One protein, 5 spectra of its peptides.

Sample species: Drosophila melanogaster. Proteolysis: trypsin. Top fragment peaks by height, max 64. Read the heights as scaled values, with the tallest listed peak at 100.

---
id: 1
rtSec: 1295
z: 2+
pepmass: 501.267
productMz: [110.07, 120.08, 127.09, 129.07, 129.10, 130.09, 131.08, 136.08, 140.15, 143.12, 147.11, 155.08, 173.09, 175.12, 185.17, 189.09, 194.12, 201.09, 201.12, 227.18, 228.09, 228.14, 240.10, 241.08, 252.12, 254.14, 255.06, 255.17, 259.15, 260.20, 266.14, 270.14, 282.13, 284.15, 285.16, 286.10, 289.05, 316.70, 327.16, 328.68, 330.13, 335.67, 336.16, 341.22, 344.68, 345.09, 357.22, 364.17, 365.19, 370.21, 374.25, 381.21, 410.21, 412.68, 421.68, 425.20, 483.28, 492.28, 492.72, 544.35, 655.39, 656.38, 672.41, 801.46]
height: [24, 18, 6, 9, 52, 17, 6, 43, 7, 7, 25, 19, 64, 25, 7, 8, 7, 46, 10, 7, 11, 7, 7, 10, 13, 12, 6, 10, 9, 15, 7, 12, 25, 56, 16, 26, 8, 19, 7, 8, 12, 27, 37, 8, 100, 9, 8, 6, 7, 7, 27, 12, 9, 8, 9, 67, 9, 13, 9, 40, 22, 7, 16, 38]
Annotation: 147.11 y1, 260.20 y2, 374.25 y3, 544.35 y5, 672.41 y6, 801.46 y7, 201.09 b2, 330.13 b3, 129.10 y1-H2O, 130.09 y1-NH3, 357.22 y3-NH3, 655.39 y6-NH3, 173.09 a2, 285.16 int. GIN, 341.22 int. INL
Proposed peptide: AEEQGINLK 99%

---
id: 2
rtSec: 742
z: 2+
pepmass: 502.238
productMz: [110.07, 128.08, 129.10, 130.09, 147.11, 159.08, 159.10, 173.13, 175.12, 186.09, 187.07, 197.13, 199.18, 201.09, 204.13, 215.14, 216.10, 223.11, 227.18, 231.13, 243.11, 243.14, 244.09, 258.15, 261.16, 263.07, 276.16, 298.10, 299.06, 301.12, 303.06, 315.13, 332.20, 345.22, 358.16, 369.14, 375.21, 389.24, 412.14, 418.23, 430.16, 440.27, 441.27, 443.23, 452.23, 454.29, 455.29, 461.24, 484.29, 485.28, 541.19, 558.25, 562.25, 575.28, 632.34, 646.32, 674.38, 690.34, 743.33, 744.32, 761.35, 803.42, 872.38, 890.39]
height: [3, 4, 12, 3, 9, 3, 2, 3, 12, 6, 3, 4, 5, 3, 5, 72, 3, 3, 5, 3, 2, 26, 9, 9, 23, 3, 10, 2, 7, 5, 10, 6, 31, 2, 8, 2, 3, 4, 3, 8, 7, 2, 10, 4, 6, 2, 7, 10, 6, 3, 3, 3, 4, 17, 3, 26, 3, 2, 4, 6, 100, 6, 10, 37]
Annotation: 147.11 y1, 204.13 y2, 261.16 y3, 332.20 y4, 461.24 y5, 575.28 y6, 646.32 y7, 761.35 y8, 890.39 y9, 243.14 b2, 358.16 b3, 743.33 b7, 129.10 y1-H2O, 130.09 y1-NH3, 443.23 y5-H2O, 744.32 y8-NH3, 872.38 y9-H2O, 215.14 a2, 159.08 int. DA-CO, 186.09 int. AN, 187.07 int. DA, 201.09 int. EA, 216.10 int. NE-CO, 244.09 int. NE, 301.12 int. DAN, 315.13 int. ANE, 430.16 int. EDAN
Proposed peptide: LEDANEAGGK 99%

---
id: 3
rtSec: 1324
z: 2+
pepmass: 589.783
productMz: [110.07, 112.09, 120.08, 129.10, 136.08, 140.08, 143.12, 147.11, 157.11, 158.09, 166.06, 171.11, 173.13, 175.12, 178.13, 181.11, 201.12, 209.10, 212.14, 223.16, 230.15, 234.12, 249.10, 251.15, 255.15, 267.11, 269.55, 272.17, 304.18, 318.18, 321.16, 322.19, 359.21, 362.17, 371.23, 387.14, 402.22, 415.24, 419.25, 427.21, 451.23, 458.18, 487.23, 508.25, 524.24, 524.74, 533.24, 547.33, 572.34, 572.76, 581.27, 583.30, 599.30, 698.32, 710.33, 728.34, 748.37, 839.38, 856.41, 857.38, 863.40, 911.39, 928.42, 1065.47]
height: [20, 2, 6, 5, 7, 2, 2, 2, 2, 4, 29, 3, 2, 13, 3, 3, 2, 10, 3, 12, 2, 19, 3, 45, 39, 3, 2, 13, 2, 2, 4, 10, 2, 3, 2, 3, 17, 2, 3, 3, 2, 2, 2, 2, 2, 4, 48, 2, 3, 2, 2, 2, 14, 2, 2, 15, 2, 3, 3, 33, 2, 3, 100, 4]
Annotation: 175.12 y1, 599.30 y5, 728.34 y6, 857.38 y7, 928.42 y8, 1065.47 y9, 533.24 y9++, 251.15 b2, 322.19 b3, 451.23 b4, 157.11 y1-H2O, 158.09 y1-NH3, 321.16 y2-NH3, 710.33 y6-H2O, 839.38 y7-H2O, 911.39 y8-NH3, 524.24 y9-H2O++, 304.18 b3-H2O, 223.16 a2, 181.11 int. HA-CO, 209.10 int. HA, 110.07 imm H, 112.09 imm R-NH3, 120.08 imm F, 136.08 imm Y
Proposed peptide: IHAEEGGFYR 99%

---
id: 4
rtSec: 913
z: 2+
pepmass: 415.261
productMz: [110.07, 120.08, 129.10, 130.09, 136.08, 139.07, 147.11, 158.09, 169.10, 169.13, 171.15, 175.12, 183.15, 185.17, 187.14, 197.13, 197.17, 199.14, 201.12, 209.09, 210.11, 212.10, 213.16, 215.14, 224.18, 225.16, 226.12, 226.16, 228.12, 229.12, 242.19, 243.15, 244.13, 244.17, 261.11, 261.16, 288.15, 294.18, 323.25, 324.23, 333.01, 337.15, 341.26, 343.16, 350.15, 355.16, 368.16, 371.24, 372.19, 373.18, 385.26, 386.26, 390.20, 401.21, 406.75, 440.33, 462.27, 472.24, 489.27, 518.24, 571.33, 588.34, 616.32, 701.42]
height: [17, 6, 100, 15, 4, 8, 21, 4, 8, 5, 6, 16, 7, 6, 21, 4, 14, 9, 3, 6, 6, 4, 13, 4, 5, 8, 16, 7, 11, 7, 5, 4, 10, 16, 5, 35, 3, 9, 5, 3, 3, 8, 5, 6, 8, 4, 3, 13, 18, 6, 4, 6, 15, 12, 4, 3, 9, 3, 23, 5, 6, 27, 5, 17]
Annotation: 147.11 y1, 261.16 y2, 390.20 y3, 489.27 y4, 588.34 y5, 701.42 y6, 242.19 b2, 341.26 b3, 440.33 b4, 129.10 y1-H2O, 130.09 y1-NH3, 243.15 y2-H2O, 244.13 y2-NH3, 372.19 y3-H2O, 472.24 y4-NH3, 224.18 b2-H2O, 225.16 b2-NH3, 323.25 b3-H2O, 324.23 b3-NH3, 406.75 prec-NH3++, 343.16 int. VEN
Proposed peptide: KLVVENK 99%

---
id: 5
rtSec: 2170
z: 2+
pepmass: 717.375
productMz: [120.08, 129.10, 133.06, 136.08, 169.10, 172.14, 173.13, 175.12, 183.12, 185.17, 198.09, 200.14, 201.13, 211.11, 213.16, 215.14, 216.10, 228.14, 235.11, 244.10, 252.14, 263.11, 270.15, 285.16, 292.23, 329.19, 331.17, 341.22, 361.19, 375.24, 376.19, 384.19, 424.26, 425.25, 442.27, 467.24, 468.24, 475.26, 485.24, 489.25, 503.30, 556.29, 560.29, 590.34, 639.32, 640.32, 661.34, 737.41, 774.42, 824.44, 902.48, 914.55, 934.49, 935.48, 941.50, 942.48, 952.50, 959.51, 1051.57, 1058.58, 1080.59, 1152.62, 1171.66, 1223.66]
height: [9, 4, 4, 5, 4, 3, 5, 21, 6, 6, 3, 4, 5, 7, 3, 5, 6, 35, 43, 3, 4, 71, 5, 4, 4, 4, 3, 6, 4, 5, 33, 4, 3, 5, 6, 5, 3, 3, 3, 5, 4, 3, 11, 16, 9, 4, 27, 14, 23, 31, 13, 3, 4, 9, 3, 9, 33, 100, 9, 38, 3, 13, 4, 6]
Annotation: 175.12 y1, 361.19 y3, 489.25 y4, 560.29 y5, 661.34 y6, 331.17 y6++, 774.42 y7, 902.48 y8, 959.51 y9, 1058.58 y10, 1171.66 y11, 263.11 b2, 376.19 b3, 475.26 b4, 941.50 y9-H2O, 942.48 y9-NH3, 235.11 a2, 185.17 int. LV-CO, 213.16 int. LV, 215.14 int. LT, 285.16 int. VGQ, 120.08 imm F
Proposed peptide: DFLVGQLTAQADR 99%

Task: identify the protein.
DNA topoisomerase 2 (Top2, P15348).

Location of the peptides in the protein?
LEDANEAGGK (421-430), IHAEEGGFYR (960-969), DFLVGQLTAQADR (1017-1029), KLVVENK (1044-1050), AEEQGINLK (1185-1193).

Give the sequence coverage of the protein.
The covered part amounts to 49 of 1447 residues (3%).